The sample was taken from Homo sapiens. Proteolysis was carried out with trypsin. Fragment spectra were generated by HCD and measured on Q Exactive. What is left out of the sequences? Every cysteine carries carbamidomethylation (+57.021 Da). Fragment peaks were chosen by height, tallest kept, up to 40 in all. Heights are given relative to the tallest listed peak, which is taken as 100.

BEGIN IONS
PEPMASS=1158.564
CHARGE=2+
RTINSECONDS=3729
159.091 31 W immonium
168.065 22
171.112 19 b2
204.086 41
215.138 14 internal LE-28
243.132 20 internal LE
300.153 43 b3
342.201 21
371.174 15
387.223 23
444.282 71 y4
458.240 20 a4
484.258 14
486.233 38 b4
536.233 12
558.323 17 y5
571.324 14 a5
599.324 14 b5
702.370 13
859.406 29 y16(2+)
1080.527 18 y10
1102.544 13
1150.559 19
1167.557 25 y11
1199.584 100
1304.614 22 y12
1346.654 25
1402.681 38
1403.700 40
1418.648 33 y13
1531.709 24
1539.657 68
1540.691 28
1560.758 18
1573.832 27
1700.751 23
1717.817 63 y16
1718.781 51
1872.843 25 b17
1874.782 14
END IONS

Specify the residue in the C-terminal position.
K = lysine.

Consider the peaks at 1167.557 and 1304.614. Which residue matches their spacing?
Gap: 137.057 | Match: histidine (H) | Residue mass: 137.059

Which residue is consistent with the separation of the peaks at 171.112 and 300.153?
Peak-to-peak difference 129.041; matches glutamate (E), residue mass 129.043.

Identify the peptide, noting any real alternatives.
GLEWIGEINHSGSTNYNPSLK
Confidence in the match: 99%

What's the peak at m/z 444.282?
What appears at m/z 444.282 is y4, namely the last 4 residues (PSLK), charge 1+.